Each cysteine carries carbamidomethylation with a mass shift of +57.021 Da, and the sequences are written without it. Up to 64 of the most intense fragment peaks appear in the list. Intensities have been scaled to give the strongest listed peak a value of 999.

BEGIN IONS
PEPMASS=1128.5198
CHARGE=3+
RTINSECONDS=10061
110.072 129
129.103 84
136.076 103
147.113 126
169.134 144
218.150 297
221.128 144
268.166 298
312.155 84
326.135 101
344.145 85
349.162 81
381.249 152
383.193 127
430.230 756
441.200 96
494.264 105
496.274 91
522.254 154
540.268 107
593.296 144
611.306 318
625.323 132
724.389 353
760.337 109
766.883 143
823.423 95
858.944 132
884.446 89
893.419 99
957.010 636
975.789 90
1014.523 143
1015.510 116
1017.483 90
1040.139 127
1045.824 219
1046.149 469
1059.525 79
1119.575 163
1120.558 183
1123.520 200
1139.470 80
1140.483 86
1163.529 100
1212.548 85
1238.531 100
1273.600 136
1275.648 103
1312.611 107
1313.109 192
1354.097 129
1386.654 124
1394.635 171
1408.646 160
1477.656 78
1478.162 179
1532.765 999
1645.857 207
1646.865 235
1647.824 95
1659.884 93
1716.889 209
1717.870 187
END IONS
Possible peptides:
- TFPNHYSIVTGLYEESHGIVANDMYDPDAK, 90%
Mods: none; Matched intensity: 26%; Backbone bonds with an ion: 9 of 29; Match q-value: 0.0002; Precursor neutral mass: 3382.538 Da
Fragment ions:
110.07  immonium H
129.10  y_1-H2O
136.08  immonium Y
147.11  y_1
218.15  y_2
221.13  a_2
349.16  internal-PNH
430.23  y_4
760.34  b_6
1059.53  b_9
1139.47  y_10
1140.48  y_10 isotope
1212.55  y_22²⁺
1238.53  y_11
1312.61  y_24²⁺
1313.11  y_24²⁺ isotope
1408.65  y_13
1477.66  b_26²⁺
1478.16  b_26²⁺ isotope

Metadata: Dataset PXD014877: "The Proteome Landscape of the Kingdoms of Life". Experimental condition: organism: Gallus gallus; fraction: high-pH fraction 7. Enzymatic digestion was performed using trypsin. Fragmentation by HCD; spectra measured on Q Exactive.